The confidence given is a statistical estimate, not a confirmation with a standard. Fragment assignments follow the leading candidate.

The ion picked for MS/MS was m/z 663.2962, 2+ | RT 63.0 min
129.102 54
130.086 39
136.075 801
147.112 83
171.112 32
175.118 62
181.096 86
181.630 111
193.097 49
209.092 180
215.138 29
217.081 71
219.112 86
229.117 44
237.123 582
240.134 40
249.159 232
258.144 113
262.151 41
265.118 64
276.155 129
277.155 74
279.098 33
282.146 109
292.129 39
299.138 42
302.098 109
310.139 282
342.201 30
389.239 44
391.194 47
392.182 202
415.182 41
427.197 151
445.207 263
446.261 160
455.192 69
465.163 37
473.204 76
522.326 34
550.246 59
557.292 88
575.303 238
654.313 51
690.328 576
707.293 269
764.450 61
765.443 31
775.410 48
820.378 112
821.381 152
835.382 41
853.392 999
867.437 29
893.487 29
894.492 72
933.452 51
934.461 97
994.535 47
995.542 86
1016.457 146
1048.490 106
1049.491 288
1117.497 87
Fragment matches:
ion	m/z
y1	147.112
y2	276.155
y3	389.239
y4	446.261
y5	575.303
y6	690.328
y7	853.392
y7++	427.197
y8	1016.457
y9	1117.497
b2	209.092
b3	310.139
b4	473.204
y1-H2O	129.102
y1-NH3	130.086
y2-H2O	258.144
y5-H2O	557.292
y7-H2O	835.382
y9-H2O++	550.246
b3-H2O	292.129
b4-H2O	455.192
a2	181.096
a3	282.146
a4	445.207
int(GL)	171.112
int(TY-CO)	237.123
int(TY)	265.118
int(YD)	279.098
int(DEG)	302.098
int(DEGL)	415.182
int(YDEG)	465.163
Imm-Y	136.075
Possible identities: {"(pyro)-QPTYYDEGLEK": 0.99}
Monoisotopic mass: 1324.5823 Da
Precursor mass error: -3.4 ppm
Measured neutral mass: 1324.578 Da

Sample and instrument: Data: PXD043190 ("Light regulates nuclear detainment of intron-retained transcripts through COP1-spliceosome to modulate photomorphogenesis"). The sample material stems from Arabidopsis thaliana. Experimental condition: genotype: DCS3 overexpression (HA tag); treatment: immunoprecipitation bait DCS3 (HA tag). The proteins had been digested by trypsin. The measurements used Orbitrap Fusion as the mass spectrometer and HCD for fragmentation.